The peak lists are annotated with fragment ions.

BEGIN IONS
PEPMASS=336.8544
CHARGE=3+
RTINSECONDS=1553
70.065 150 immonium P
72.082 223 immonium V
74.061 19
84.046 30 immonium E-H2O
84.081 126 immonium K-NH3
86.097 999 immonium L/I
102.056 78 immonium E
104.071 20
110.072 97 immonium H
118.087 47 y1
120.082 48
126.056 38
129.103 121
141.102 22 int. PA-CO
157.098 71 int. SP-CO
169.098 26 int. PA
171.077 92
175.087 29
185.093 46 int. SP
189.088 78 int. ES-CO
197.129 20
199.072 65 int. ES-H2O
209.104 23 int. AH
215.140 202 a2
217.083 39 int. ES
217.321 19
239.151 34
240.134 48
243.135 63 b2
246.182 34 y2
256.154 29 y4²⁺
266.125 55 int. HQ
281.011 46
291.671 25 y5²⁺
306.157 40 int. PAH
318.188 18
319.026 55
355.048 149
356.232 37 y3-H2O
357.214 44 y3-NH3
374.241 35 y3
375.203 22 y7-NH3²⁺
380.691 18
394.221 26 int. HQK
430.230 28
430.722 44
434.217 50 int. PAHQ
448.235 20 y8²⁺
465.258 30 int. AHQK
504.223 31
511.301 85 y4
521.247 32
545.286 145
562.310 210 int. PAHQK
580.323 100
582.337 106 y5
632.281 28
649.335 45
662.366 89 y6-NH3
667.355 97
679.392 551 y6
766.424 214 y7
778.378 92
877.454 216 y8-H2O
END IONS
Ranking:
1) LESPAHQKV (confidence 99%)
Precursor mass error: +1.4 ppm
Matched intensity: 75%
Taxon: Homo sapiens
Residues the ladder does not order: none

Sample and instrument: Organism: Homo sapiens. Experimental condition: extract: MHC class I immunoprecipitated peptides. Digestion enzyme: none used. The mass spectrometer used for acquisition was orbitrap.